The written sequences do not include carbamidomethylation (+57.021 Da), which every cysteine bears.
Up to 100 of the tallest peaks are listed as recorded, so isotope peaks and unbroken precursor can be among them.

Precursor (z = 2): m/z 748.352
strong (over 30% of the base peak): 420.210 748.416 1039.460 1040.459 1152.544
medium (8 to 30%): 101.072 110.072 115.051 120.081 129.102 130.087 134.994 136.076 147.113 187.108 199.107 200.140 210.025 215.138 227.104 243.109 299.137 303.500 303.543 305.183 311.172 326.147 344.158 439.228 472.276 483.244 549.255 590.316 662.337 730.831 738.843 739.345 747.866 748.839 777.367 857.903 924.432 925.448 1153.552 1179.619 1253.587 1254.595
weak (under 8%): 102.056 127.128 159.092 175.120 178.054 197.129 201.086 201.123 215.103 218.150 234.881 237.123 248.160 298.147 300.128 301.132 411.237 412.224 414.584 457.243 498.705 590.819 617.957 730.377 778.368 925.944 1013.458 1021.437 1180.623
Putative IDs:
* GGQTIDFDLEN(+0.98)GTK (0.99)
Molecular formula: C63H98N16O26
Calculated mass: 1494.6838 Da
Intensity explained: 51%
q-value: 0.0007
Protein match: Succinate--CoA ligase [ADP-forming] subunit alpha (sucD, A0A3D9KIW7)
Precursor neutral mass: 1494.689 Da
Peaks accounted for: 101.072 [Q immonium], 102.056 [E immonium], 115.051 [b2], 120.081 [F immonium], 129.102 [y1-H2O], 130.087 [y1-NH3], 147.113 [y1], 197.129 [internal TI-H2O], 215.138 [internal TI], 243.109 [b3], 248.160 [y2], 305.183 [y3], 326.147 [b4-H2O], 344.158 [b4], 420.210 [y4], 439.228 [b5-H2O], 457.243 [b5], 549.255 [y5], 662.337 [y6], 739.345 [parent-H2O 2+], 777.367 [y7], 778.368 [y7 M+1], 924.432 [y8], 1021.437 [y9-H2O], 1039.460 [y9], 1040.459 [y9 M+1], 1152.544 [y10], 1153.552 [y10 M+1], 1253.587 [y11], 1254.595 [y11 M+1]

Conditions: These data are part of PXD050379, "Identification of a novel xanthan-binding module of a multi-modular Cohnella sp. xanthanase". Source organism: Cohnella sp. Culture supernatants in LDS buffer, short NuPAGE run, in-gel trypsin digestion; nanoLC C18 110 min gradient on Q Exactive HF-X, positive DDA HCD; MaxQuant LFQ. The sample: strain: 56 VKM B-36720; genome: JAZDQE000000000; material: culture supernatant (secretome); extract: in-gel tryptic digest. The sample was digested using trypsin. Fragmented using HCD.